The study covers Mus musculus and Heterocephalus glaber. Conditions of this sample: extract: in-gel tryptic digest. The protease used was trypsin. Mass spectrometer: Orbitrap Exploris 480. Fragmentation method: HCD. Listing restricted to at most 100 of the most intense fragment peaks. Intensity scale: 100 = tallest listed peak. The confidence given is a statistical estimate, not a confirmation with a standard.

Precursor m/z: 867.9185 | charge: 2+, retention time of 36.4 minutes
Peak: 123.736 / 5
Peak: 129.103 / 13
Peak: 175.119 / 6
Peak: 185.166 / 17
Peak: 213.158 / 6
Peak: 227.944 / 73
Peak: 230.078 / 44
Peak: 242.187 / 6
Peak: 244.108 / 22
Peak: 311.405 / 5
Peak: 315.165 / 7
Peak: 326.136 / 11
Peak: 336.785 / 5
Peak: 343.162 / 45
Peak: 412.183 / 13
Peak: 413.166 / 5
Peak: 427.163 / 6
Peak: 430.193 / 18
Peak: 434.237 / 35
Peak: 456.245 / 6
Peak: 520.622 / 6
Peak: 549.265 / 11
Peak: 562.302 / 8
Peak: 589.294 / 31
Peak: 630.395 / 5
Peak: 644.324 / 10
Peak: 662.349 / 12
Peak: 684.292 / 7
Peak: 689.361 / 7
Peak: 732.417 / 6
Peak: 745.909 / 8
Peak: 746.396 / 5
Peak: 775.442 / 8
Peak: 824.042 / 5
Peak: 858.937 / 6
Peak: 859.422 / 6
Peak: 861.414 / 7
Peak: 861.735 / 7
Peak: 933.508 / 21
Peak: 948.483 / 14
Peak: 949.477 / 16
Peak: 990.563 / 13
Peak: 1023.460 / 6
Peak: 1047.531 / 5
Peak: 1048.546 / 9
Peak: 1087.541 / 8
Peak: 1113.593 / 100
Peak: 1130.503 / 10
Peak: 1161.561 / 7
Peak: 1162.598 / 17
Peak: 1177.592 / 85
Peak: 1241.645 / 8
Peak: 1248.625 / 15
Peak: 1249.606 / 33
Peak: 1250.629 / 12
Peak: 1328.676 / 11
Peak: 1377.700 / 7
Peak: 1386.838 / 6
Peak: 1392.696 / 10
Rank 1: NDLSQPM(+15.99)GTLLDGTTR
ID confidence: confident
Runners-up: none close
Mass error: -1.7 ppm
Matched intensity: 53%
Bonds covered: 10 of 15
Protein match: Alcohol dehydrogenase 1 (GW7_08459, G5AVQ9)
Location: 115-130
Observed mass: 1733.822 Da
Order not shown by the fragments: N1-D2, P6-M7, G8-T9, G13-T15
Peak labels: 1113.59 y11-64; 1177.59 y11; 343.16 b3; 230.08 b2; 434.24 y4; 589.29 y11(2+); 933.51 y9; 430.19 b4; 412.18 b4-18; 662.35 y6; 1328.68 y13-64; 549.27 y5; 326.14 b3-17; 1392.70 y13; 1241.65 y12-64; 775.44 y7; 315.17 a3; 175.12 y1; 859.42 p-17(2+); 413.17 b4-17